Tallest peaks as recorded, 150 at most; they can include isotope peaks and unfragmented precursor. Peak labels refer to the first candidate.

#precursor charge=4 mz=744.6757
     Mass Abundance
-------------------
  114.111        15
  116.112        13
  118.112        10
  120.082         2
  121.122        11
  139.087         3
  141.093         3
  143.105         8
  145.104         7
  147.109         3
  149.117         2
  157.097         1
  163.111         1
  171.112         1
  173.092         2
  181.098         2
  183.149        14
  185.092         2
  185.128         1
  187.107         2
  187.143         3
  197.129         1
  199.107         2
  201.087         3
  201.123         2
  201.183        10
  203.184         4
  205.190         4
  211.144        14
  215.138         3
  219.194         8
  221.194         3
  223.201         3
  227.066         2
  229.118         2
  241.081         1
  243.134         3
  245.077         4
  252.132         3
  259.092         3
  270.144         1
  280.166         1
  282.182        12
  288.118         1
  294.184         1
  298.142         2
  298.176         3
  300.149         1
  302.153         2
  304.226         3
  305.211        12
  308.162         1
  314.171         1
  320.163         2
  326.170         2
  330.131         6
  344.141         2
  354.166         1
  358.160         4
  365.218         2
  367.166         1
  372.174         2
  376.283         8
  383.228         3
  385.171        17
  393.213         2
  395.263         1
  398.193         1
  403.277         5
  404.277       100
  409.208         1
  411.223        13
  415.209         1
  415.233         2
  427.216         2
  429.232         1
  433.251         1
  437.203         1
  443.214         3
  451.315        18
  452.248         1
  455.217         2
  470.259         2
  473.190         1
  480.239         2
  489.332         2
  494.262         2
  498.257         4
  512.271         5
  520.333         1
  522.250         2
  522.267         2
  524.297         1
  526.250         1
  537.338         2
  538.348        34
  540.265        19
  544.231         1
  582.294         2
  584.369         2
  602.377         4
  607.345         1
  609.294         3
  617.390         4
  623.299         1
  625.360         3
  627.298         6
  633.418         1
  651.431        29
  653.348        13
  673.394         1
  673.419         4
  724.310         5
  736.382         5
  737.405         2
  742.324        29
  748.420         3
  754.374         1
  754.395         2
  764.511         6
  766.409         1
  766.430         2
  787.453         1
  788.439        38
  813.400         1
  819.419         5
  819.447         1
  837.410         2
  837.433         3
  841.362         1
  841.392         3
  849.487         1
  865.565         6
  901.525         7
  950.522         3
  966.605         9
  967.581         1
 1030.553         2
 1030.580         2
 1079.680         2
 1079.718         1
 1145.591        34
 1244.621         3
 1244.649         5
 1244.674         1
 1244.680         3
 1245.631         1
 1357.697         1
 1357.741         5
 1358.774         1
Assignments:
| m/z | ion |
|---|---|
| 451.315 | y1 |
| 538.348 | y2 |
| 651.431 | y3 |
| 764.511 | y4 |
| 865.565 | y5 |
| 966.605 | y6 |
| 1079.680 | y7 |
| 404.277 | b1 |
| 602.377 | b3 |
| 673.419 | b4 |
| 788.439 | b5 |
| 901.525 | b6 |
| 1030.553 | b7 |
| 1145.591 | b8 |
| 1244.649 | b9 |
| 1357.741 | b10 |
| 520.333 | y2-H2O |
| 633.418 | y3-H2O |
| 584.369 | b3-H2O |
| 376.283 | a1 |
| 171.112 | PT-CO internal |
| 173.092 | TA internal |
| 181.098 | PT-H2O internal |
| 183.149 | LP-CO internal |
| 185.128 | LA internal |
| 187.143 | IT-CO internal |
| 197.129 | IT-H2O internal |
| 199.107 | PT internal |
| 201.087 | AE internal |
| 201.123 | LS internal |
| 211.144 | LP internal |
| 215.138 | IT internal |
| 227.066 | ED-H2O internal |
| 229.118 | DL internal |
| 241.081 | EE-H2O internal |
| 243.134 | LE internal |
| 245.077 | ED internal |
| 252.132 | PTA-H2O internal |
| 259.092 | EE internal |
| 270.144 | PTA internal |
| 282.182 | PLA internal |
| 288.118 | TAD internal |
| 314.171 | LAE internal |
| 344.141 | EDV internal |
| 354.166 | EEI-H2O internal |
| 358.160 | DLE internal |
| 372.174 | EEI internal |
| 385.171 | PTAD internal |
| 395.263 | LPLA internal |
| 411.223 | PLAE internal |
| 540.265 | PLAEE internal |
| 627.298 | PTADLE internal |
| 653.348 | PLAEEI internal |
| 305.211 | cleaved tag |
| 114.111 | tag reporter |
| 116.112 | tag reporter |
| 118.112 | tag reporter |
| 121.122 | tag reporter |
Best match: (itraq8)-VPTADLEDVLPLAEEITTILSK(itraq8)
Reliability: 0.99
Mods: an iTRAQ 8-plex tag on the N-terminus and an iTRAQ 8-plex tag on K22
Molecular formula: C120[13C]14H227N29[15N]2O43
Calculated monoisotopic mass: 2974.6939 Da
Matched intensity: 68%
Bonds covered: 16 of 21
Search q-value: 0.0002
Organism: Felis catus

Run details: This one is from Felis catus. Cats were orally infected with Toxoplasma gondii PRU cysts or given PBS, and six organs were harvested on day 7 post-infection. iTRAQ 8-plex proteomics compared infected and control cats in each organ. Sample details: time: 7 days post-infection. The protein sample was treated with trypsin for digestion. The spectra were recorded on TripleTOF 5600.